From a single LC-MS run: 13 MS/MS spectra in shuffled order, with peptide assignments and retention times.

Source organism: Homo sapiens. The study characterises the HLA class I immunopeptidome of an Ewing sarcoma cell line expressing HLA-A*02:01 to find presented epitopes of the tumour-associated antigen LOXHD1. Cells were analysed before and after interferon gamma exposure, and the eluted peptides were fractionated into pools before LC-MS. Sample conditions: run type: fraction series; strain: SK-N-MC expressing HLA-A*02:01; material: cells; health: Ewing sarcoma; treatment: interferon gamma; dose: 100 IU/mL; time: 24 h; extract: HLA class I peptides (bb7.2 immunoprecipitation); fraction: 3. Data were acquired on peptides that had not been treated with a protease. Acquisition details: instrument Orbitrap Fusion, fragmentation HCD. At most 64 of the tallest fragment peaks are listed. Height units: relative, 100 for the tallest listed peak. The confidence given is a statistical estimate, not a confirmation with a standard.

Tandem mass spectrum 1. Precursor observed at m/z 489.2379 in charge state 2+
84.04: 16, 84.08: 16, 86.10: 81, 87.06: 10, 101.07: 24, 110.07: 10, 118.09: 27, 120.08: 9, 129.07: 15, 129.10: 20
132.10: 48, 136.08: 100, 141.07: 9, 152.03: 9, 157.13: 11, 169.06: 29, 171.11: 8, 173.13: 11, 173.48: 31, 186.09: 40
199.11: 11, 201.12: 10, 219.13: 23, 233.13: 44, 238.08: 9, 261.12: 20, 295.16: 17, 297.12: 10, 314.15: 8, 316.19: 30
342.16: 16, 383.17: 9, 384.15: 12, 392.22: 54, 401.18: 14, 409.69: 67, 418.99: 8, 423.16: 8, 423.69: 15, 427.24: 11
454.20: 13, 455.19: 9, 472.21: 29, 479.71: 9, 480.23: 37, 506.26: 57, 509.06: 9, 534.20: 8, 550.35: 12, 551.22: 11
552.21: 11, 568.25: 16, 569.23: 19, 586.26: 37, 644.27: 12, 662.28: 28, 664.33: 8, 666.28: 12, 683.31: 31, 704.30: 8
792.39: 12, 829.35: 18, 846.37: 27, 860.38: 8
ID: GQQGTNPYL
Match confidence: 0.99
Marked peaks: 132.10 is y1, 295.16 is y2, 392.22 is y3, 506.26 is y4, 664.33 is y6, 792.39 is y7, 186.09 is b2, 314.15 is b3, 472.21 is b5, 586.26 is b6, 683.31 is b7, 846.37 is b8, 169.06 is b2-NH3, 297.12 is b3-NH3, 454.20 is b5-H2O, 455.19 is b5-NH3, 568.25 is b6-H2O, 569.23 is b6-NH3, 666.28 is b7-NH3, 829.35 is b8-NH3, 480.23 is p-H2O++, 233.13 is int PY-CO, 261.12 is int PY, 401.18 is int QGTN, 84.04 is imm. Q-NH3, 86.10 is imm. L/I, 87.06 is imm. N, 101.07 is imm. Q, 136.08 is imm. Y
RT (min): 48.8

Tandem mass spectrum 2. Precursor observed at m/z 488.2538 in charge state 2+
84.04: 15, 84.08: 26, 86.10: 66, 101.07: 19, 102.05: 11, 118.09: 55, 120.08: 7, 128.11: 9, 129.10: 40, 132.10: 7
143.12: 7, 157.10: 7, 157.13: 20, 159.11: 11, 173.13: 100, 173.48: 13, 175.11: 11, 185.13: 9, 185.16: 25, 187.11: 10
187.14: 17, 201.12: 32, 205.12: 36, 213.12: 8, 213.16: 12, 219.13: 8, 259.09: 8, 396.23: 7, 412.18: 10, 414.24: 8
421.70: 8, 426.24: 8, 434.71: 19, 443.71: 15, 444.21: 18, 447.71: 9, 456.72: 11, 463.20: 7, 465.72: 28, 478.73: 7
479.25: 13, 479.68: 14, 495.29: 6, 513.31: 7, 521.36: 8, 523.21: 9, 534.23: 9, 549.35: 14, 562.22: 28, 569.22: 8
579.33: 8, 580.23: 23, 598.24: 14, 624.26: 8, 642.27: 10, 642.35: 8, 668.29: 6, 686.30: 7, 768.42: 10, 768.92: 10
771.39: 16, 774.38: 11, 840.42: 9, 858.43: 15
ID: VINSVEESV
Match confidence: 0.99
Marked peaks: 118.09 is y1, 205.12 is y2, 463.20 is y4, 213.16 is b2, 414.24 is b4, 513.31 is b5, 642.35 is b6, 771.39 is b7, 858.43 is b8, 187.11 is y2-H2O, 396.23 is b4-H2O, 495.29 is b5-H2O, 840.42 is b8-H2O, 185.16 is a2, 479.25 is p-H2O++, 84.04 is imm. E-H2O, 86.10 is imm. L/I, 102.05 is imm. E
RT (min): 50.6

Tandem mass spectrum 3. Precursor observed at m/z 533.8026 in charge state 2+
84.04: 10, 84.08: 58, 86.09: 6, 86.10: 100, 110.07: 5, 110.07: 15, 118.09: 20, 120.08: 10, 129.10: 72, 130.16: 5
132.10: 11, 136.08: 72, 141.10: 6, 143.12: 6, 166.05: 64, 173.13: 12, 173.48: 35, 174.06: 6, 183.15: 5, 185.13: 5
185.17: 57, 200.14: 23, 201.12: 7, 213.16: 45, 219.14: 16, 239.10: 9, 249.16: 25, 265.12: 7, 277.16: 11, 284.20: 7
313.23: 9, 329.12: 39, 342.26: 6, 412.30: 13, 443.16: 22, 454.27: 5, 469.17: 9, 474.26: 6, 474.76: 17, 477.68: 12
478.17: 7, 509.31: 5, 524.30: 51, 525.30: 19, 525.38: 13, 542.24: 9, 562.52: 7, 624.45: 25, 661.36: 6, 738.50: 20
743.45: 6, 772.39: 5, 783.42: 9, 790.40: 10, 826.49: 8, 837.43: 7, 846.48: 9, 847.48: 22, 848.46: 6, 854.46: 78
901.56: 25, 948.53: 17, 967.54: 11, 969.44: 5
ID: VLAKIVNYM(ox)
Match confidence: 0.99
Marked peaks: 166.05 is y1, 329.12 is y2, 443.16 is y3, 542.24 is y4, 783.42 is y6, 854.46 is y7, 967.54 is y8, 213.16 is b2, 284.20 is b3, 412.30 is b4, 525.38 is b5, 624.45 is b6, 738.50 is b7, 901.56 is b8, 265.12 is y2-CH4SO, 837.43 is y7-NH3, 185.17 is a2, 525.30 is p-NH3++, 185.13 is int LA, 200.14 is int AK, 313.23 is int LAK, 84.08 is imm. K-NH3, 86.10 is imm. L/I, 136.08 is imm. Y
RT (min): 51.5

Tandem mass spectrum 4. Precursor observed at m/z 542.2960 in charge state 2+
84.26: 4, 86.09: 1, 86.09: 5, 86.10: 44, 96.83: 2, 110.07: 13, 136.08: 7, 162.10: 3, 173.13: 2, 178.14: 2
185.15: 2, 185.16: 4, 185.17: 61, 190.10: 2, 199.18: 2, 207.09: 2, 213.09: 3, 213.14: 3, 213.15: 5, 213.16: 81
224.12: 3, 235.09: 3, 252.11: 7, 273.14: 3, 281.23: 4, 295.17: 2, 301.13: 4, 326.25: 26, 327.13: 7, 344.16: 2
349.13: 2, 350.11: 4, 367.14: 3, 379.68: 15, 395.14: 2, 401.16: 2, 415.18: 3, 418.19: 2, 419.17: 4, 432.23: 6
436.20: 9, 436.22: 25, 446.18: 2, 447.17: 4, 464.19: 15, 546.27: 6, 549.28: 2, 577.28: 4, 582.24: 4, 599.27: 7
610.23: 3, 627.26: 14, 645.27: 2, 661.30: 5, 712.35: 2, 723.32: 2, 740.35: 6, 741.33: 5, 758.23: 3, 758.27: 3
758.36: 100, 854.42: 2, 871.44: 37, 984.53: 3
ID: VLLPDNHYL
Match confidence: 0.99
Marked peaks: 295.17 is y2, 432.23 is y3, 546.27 is y4, 661.30 is y5, 758.36 is y6, 379.68 is y6++, 871.44 is y7, 436.22 is y7++, 984.53 is y8, 213.16 is b2, 326.25 is b3, 740.35 is y6-H2O, 741.33 is y6-NH3, 854.42 is y7-NH3, 185.17 is a2, 213.09 is int PD, 224.12 is int NH-CO, 252.11 is int NH, 273.14 is int HY-CO, 301.13 is int HY, 327.13 is int PDN, 367.14 is int DNH, 415.18 is int NHY, 464.19 is int PDNH, 627.26 is int PDNHY, 86.10 is imm. L/I, 110.07 is imm. H, 136.08 is imm. Y
RT (min): 68.1

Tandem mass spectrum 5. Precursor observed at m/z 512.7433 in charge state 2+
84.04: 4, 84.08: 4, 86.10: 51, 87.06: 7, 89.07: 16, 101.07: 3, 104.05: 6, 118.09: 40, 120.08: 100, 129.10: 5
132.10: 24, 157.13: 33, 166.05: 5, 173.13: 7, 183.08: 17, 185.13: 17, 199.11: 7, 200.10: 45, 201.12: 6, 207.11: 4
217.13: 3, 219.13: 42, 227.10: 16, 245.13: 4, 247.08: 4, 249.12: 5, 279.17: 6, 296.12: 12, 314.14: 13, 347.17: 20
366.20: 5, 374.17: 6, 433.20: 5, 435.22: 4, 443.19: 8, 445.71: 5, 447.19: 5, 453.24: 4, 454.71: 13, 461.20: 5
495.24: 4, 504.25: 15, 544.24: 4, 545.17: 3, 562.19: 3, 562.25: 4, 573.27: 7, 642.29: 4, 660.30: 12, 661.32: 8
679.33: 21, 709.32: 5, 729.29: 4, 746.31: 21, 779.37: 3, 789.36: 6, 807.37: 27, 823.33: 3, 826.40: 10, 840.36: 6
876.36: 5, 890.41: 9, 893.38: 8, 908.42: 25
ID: AIMDSNNFL
Match confidence: 0.99
Marked peaks: 132.10 is y1, 279.17 is y2, 709.32 is y6, 840.36 is y7, 185.13 is b2, 746.31 is b7, 893.38 is b8, 823.33 is y7-NH3, 729.29 is b7-NH3, 876.36 is b8-NH3, 157.13 is a2, 447.19 is int IMDS, 86.10 is imm. L/I, 87.06 is imm. N, 104.05 is imm. M, 120.08 is imm. F
Likely also present: AQFPESFTV [z=2] - 118.09 is y1, 200.10 is b2, 219.13 is y2, 347.17 is b3, 366.20 is y3, 453.24 is y4, 573.27 is b5, 660.30 is b6, 679.33 is y6, 807.37 is b7, 826.40 is y7, 908.42 is b8
RT (min): 84.0

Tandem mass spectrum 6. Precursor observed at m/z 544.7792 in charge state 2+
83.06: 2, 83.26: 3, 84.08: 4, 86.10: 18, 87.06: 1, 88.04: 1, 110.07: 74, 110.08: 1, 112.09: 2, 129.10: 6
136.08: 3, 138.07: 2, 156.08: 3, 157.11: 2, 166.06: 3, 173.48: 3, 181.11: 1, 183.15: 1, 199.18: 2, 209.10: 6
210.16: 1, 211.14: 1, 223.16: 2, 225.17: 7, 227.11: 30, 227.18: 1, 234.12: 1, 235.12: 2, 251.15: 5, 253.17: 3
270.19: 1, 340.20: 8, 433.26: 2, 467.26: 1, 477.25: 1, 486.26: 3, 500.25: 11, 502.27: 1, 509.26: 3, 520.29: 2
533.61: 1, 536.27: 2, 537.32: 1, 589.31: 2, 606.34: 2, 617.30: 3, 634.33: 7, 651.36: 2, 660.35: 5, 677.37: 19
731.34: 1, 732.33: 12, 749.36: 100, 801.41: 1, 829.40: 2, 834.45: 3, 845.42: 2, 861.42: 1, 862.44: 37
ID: RLYSNDIHA
Match confidence: 0.99
Marked peaks: 227.11 is y2, 340.20 is y3, 270.19 is b2, 433.26 is b3, 520.29 is b4, 634.33 is b5, 749.36 is b6, 862.44 is b7, 500.25 is b8++, 209.10 is y2-H2O, 253.17 is b2-NH3, 502.27 is b4-H2O, 617.30 is b5-NH3, 731.34 is b6-H2O, 732.33 is b6-NH3, 845.42 is b7-NH3, 606.34 is a5, 834.45 is a7, 223.16 is int IH-CO, 251.15 is int IH, 86.10 is imm. L/I, 87.06 is imm. N, 88.04 is imm. D, 110.07 is imm. H, 112.09 is imm. R-NH3, 136.08 is imm. Y
RT (min): 32.3

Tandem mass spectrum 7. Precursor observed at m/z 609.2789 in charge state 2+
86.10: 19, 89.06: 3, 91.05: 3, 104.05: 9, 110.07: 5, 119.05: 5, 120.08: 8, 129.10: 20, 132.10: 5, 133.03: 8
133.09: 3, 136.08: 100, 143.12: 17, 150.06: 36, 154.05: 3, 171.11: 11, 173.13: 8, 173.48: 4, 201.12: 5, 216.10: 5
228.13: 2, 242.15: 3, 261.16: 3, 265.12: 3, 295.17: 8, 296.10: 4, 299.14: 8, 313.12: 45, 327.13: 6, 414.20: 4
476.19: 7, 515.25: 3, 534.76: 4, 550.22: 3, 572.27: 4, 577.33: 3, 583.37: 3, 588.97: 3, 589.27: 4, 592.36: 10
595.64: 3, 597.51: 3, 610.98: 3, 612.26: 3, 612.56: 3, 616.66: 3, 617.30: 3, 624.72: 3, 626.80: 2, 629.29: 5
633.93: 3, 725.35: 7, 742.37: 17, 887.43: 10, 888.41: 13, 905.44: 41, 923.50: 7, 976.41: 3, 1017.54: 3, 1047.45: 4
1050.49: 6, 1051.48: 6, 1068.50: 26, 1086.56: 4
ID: GLAGDTNLYYM
Match confidence: 0.99
Marked peaks: 150.06 is y1, 313.12 is y2, 476.19 is y3, 589.27 is y4, 976.41 is y8, 1047.45 is y9, 171.11 is b2, 242.15 is b3, 414.20 is b5, 515.25 is b6, 629.29 is b7, 742.37 is b8, 905.44 is b9, 1068.50 is b10, 612.26 is b7-NH3, 725.35 is b8-NH3, 887.43 is b9-H2O, 888.41 is b9-NH3, 1050.49 is b10-H2O, 1051.48 is b10-NH3, 143.12 is a2, 216.10 is int TN, 228.13 is int NL, 299.14 is int YY-CO, 327.13 is int YY, 86.10 is imm. L/I, 104.05 is imm. M, 136.08 is imm. Y
RT (min): 83.9

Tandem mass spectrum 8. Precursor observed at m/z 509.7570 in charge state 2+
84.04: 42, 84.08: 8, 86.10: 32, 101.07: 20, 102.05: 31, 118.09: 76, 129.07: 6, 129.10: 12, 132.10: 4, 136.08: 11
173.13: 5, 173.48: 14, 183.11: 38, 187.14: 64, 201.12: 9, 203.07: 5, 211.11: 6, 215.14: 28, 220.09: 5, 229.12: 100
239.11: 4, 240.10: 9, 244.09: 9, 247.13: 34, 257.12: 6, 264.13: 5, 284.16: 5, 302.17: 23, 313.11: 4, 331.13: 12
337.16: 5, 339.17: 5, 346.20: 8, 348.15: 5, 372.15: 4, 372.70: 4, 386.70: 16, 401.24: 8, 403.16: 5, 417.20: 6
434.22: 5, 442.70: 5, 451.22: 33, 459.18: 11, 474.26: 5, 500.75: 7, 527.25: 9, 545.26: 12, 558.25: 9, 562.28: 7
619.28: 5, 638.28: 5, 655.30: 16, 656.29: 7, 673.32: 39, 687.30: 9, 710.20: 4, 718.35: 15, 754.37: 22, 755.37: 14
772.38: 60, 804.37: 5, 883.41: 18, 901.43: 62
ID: TLSDQQVEV
Match confidence: 0.99
Marked peaks: 118.09 is y1, 247.13 is y2, 346.20 is y3, 474.26 is y4, 804.37 is y7, 215.14 is b2, 302.17 is b3, 417.20 is b4, 545.26 is b5, 673.32 is b6, 772.38 is b7, 901.43 is b8, 229.12 is y2-H2O, 284.16 is b3-H2O, 527.25 is b5-H2O, 655.30 is b6-H2O, 656.29 is b6-NH3, 754.37 is b7-H2O, 883.41 is b8-H2O, 187.14 is a2, 500.75 is p-H2O++, 173.13 is int LS-CO, 183.11 is int LS-H2O, 201.12 is int LS, 203.07 is int SD, 244.09 is int DQ, 257.12 is int QQ, 313.11 is int SDQ-H2O, 331.13 is int SDQ, 372.15 is int DQQ, 459.18 is int SDQQ, 84.04 is imm. E-H2O, 86.10 is imm. L/I, 101.07 is imm. Q, 102.05 is imm. E
RT (min): 51.8

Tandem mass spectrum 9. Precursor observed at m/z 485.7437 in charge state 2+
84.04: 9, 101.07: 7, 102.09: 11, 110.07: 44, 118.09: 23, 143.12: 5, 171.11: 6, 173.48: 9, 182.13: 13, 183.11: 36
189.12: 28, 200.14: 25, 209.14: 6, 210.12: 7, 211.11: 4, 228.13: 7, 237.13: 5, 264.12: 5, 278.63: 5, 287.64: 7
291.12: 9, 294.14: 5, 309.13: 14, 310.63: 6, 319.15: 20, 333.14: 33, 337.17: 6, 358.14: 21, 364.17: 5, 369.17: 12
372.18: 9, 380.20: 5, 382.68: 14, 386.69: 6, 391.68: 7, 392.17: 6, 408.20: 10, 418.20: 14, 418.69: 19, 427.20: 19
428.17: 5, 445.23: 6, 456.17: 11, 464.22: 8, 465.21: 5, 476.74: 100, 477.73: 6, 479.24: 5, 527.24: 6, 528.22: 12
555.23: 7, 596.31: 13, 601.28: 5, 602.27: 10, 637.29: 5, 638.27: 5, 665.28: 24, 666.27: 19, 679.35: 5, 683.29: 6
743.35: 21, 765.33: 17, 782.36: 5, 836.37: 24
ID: QVM(ox)GNHVAV
Match confidence: 0.99
Marked peaks: 118.09 is y1, 189.12 is y2, 596.31 is y6, 743.35 is y7, 372.18 is y7++, 228.13 is b2, 683.29 is b6, 782.36 is b7, 391.68 is b7++, 427.20 is b8++, 171.11 is y2-H2O, 679.35 is y7-CH4SO, 210.12 is b2-H2O, 211.11 is b2-NH3, 358.14 is b3-NH3, 528.22 is b5-H2O, 665.28 is b6-H2O, 666.27 is b6-NH3, 333.14 is b6-H2O++, 765.33 is b7-NH3, 382.68 is b7-H2O++, 836.37 is b8-NH3, 418.20 is b8-H2O++, 418.69 is b8-NH3++, 101.07 is a1, 200.14 is a2, 476.74 is p-H2O++, 209.14 is int HV-CO, 237.13 is int HV, 309.13 is int GNH, 408.20 is int GNHV, 456.17 is int M(ox)GNH, 84.04 is imm. Q-NH3, 110.07 is imm. H
RT (min): 26.1

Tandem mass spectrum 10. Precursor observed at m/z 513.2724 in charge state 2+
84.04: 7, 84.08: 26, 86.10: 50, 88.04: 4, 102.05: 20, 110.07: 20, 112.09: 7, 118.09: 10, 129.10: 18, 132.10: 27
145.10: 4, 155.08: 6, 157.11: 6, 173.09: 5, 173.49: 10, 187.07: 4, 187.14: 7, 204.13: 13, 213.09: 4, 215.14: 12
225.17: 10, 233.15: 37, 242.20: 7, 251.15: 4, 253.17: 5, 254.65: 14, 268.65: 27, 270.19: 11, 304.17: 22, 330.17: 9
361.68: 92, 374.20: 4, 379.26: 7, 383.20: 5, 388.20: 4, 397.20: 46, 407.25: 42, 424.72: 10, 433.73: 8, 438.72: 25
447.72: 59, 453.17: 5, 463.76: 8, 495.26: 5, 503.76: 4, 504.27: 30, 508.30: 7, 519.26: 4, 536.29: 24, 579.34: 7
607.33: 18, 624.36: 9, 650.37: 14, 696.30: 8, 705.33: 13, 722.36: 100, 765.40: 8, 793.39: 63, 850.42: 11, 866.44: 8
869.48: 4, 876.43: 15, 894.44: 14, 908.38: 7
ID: RLHEADATL
Match confidence: 0.99
Marked peaks: 132.10 is y1, 233.15 is y2, 270.19 is b2, 407.25 is b3, 536.29 is b4, 268.65 is b4++, 607.33 is b5, 304.17 is b5++, 722.36 is b6, 361.68 is b6++, 793.39 is b7, 397.20 is b7++, 894.44 is b8, 447.72 is b8++, 215.14 is y2-H2O, 253.17 is b2-NH3, 519.26 is b4-NH3, 705.33 is b6-NH3, 388.20 is b7-H2O++, 876.43 is b8-H2O, 438.72 is b8-H2O++, 242.20 is a2, 379.26 is a3, 508.30 is a4, 579.34 is a5, 765.40 is a7, 866.44 is a8, 504.27 is p-H2O++, 145.10 is int AT-CO, 155.08 is int AT-H2O, 173.09 is int AT, 187.07 is int AD, 251.15 is int LH, 453.17 is int HEAD, 84.04 is imm. E-H2O, 86.10 is imm. L/I, 88.04 is imm. D, 102.05 is imm. E, 110.07 is imm. H, 112.09 is imm. R-NH3
RT (min): 30.1

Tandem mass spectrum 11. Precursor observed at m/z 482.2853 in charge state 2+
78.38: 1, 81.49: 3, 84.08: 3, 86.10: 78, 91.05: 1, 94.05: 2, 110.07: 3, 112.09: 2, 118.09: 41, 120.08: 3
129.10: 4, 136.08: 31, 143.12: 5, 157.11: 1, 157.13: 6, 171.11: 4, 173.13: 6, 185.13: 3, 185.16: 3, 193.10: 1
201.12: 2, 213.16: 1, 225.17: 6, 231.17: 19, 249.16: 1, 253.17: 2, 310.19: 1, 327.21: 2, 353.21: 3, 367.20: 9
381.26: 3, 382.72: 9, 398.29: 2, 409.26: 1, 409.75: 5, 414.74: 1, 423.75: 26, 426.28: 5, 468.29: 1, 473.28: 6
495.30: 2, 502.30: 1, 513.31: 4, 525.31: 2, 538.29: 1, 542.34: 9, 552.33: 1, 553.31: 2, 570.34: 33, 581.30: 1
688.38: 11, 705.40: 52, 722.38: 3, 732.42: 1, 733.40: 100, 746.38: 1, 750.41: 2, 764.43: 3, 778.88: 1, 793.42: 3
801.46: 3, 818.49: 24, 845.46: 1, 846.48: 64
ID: RLGVSGYLV
Match confidence: 0.99
Marked peaks: 118.09 is y1, 231.17 is y2, 538.29 is y5, 327.21 is b3, 426.28 is b4, 513.31 is b5, 570.34 is b6, 733.40 is b7, 367.20 is b7++, 846.48 is b8, 423.75 is b8++, 213.16 is y2-H2O, 253.17 is b2-NH3, 310.19 is b3-NH3, 409.26 is b4-NH3, 495.30 is b5-H2O, 552.33 is b6-H2O, 553.31 is b6-NH3, 414.74 is b8-H2O++, 398.29 is a4, 542.34 is a6, 705.40 is a7, 818.49 is a8, 473.28 is p-H2O++, 143.12 is int LG-CO, 171.11 is int LG, 86.10 is imm. L/I, 112.09 is imm. R-NH3, 136.08 is imm. Y
RT (min): 66.2

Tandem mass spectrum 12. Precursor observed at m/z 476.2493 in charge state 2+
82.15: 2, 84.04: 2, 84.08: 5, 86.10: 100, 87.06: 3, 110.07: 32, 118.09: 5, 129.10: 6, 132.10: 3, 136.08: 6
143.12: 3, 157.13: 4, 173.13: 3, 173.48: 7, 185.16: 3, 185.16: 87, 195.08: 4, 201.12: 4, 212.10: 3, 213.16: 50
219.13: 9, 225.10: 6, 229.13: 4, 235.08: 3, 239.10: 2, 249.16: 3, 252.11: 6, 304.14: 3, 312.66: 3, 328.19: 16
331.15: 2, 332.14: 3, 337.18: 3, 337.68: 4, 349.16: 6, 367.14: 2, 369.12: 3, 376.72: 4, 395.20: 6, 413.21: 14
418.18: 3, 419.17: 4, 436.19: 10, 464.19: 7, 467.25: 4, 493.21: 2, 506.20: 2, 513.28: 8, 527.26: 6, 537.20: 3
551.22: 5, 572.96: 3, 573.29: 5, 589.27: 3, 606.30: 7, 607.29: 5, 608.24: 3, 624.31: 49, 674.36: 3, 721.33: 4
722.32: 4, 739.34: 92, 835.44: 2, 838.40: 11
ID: LVDPNHSGL
Match confidence: 0.98
Marked peaks: 132.10 is y1, 413.21 is y4, 527.26 is y5, 624.31 is y6, 312.66 is y6++, 739.34 is y7, 838.40 is y8, 213.16 is b2, 328.19 is b3, 395.20 is y4-H2O, 606.30 is y6-H2O, 607.29 is y6-NH3, 721.33 is y7-H2O, 722.32 is y7-NH3, 185.16 is a2, 467.25 is p-H2O++, 212.10 is int PN, 225.10 is int HS, 252.11 is int NH, 349.16 is int PNH, 436.19 is int PNHS, 464.19 is int DPNH, 86.10 is imm. L/I, 87.06 is imm. N, 110.07 is imm. H
RT (min): 40.1

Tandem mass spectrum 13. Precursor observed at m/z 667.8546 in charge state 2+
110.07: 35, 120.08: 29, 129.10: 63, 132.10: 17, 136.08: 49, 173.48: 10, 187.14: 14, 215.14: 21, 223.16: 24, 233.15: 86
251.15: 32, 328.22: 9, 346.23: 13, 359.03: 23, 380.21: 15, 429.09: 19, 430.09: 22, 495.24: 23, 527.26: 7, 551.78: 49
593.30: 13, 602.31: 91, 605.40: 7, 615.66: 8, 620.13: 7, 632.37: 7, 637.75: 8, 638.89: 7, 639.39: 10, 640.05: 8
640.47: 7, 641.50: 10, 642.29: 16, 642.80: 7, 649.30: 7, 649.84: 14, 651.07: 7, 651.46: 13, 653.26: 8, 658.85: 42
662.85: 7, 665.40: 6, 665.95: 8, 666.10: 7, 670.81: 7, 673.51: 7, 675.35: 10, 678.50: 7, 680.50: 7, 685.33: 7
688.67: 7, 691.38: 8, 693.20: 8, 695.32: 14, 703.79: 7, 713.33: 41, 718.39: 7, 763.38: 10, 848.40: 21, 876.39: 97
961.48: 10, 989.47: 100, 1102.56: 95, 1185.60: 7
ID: HLFEDAYLLTL
Match confidence: 0.99
Marked peaks: 132.10 is y1, 233.15 is y2, 346.23 is y3, 251.15 is b2, 527.26 is b4, 642.29 is b5, 713.33 is b6, 876.39 is b7, 989.47 is b8, 495.24 is b8++, 1102.56 is b9, 551.78 is b9++, 602.31 is b10++, 215.14 is y2-H2O, 328.22 is y3-H2O, 380.21 is b3-H2O, 695.32 is b6-H2O, 1185.60 is b10-H2O, 593.30 is b10-H2O++, 223.16 is a2, 685.33 is a6, 848.40 is a7, 961.48 is a8, 658.85 is p-H2O++, 110.07 is imm. H, 120.08 is imm. F, 136.08 is imm. Y
RT (min): 104.2